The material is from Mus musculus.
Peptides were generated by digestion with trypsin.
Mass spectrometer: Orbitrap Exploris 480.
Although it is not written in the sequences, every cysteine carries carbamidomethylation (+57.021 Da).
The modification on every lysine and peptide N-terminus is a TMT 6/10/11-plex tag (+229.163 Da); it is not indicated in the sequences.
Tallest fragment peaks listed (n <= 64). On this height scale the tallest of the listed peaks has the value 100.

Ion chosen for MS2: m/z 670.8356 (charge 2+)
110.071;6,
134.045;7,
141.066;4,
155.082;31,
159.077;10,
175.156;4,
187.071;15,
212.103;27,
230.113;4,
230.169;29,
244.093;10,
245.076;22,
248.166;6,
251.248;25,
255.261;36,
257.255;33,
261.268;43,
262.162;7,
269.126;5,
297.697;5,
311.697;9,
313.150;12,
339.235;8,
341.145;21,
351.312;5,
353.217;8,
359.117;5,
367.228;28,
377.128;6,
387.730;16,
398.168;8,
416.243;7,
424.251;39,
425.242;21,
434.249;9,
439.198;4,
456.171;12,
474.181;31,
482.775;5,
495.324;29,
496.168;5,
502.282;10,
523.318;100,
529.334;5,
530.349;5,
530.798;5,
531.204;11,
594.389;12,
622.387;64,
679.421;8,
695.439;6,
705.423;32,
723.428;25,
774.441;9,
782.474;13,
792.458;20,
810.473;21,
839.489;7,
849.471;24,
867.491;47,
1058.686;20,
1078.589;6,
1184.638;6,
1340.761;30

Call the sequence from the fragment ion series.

The precursor ion at m/z 670.8356 carries charge 2+, so its neutral mass is 1339.657 Da.

Here is the y series, read from the C-terminus and starting from water plus a proton (19.018):
y1 134.045: +115.027 = D
y ion 377.128: +243.083 = a gap (could be D + Q, or E + N, or G + W, in either order)
y ion 474.181: +97.053 = P
y ion 531.204: +57.023 = G
Interval from the last y ion to the full peptide (MH+): 809.46 = a gap, left open

b ladder, starting at 1.007 for a proton, read from the N-terminus:
b1 367.228: +366.221 = H with the terminal +229.16
b2 424.251: +57.023 = G
b3 523.318: +99.067 = V
b4 622.387: +99.069 = V
b5 723.428: +101.041 = T
b6 810.473: +87.045 = S
b7 867.491: +57.018 = G
b ion 1078.589: +211.098 = a gap (could be N + P, in either order)
Mass difference, last b ion to MH+ minus H2O: 244.06 = a gap (could be D + E, in either order)

From b 1078.589, y 377.128 and the neutral mass: 114.05 = a mass that would fit N, or G + G
From b 1078.589, y 134.045 and the neutral mass: 129.04 = E

Sequence with mass gaps: HGVVTSGP[114.05 Da]ED.

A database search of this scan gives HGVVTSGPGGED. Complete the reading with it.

The gap of 114.05 is GG, calculated 114.043.
The peptide's calculated mass is 1339.657 Da.

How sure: 99%
Matched peaks: 134.045 (y1+) | 377.128 (y4+) | 474.181 (y5+) | 531.204 (y6+) | 367.228 (b1+) | 424.251 (b2+) | 523.318 (b3+) | 622.387 (b4+) | 723.428 (b5+) | 810.473 (b6+) | 867.491 (b7+) | 434.249 (b7++) | 482.775 (b8++) | 1078.589 (b10+) | 245.076 (y2-H2O+) | 359.117 (y4-H2O+) | 456.171 (y5-H2O+) | 705.423 (b5-H2O+) | 792.458 (b6-H2O+) | 849.471 (b7-H2O+) | 425.242 (b7-H2O++) | 502.282 (b9-H2O++) | 530.798 (b10-H2O++) | 339.235 (a1+) | 495.324 (a3+) | 594.389 (a4+) | 695.439 (a5+) | 782.474 (a6+) | 839.489 (a7+) | 155.082 (GP internal) | 159.077 (GE-CO internal) | 187.071 (GE internal) | 212.103 (GPG internal) | 244.093 (GGE internal) | 269.126 (GPGG internal) | 341.145 (PGGE internal) | 110.071 (Imm-H) | 230.169 (whole tag)